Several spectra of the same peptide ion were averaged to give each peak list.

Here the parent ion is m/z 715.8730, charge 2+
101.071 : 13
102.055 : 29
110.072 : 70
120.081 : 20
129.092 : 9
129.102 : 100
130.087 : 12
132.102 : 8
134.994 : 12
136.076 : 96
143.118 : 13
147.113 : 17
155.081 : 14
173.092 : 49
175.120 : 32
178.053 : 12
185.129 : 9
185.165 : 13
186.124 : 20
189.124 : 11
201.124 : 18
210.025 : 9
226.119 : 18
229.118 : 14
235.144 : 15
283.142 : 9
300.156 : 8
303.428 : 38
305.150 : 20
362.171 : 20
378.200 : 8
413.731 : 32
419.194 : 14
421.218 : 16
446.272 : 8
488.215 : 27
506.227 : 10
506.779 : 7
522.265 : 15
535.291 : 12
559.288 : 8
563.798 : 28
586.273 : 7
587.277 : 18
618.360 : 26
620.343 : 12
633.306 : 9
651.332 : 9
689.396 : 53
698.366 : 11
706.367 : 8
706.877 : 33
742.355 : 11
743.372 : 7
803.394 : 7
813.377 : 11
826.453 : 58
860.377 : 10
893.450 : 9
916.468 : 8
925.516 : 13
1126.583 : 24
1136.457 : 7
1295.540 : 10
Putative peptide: [+27.9949]-YLGGSVHATAGTLR
Certainty: 99%
Mods: formylation on the N-terminus | Elemental formula: C62H99N19O20 | Share of listed intensity explained: 55% | Protein match: Uncharacterized lipoprotein YbjP (ybjP, P75818) | Stretches of unproven order: T9-A10, G11-L13
Peak annotations:
y1: 175.120
y4: 446.272
y6: 618.360
y7: 689.396
y8: 826.453
y8++: 413.731
y9: 925.516
y10++: 506.779
y11++: 535.291
y12: 1126.583
y12++: 563.798
y13++: 620.343
b2: 305.150
b3: 362.171
b4: 419.194
b5: 506.227
b7: 742.355
b8: 813.377
b5-H2O: 488.215
b6-H2O: 587.277
prec-H2O++: 706.877
int AT-H2O: 155.081
int AT: 173.092
imm(H): 110.072
imm(Y): 136.076

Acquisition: The biological source of the sample is Escherichia coli. Fragmentation = HCD.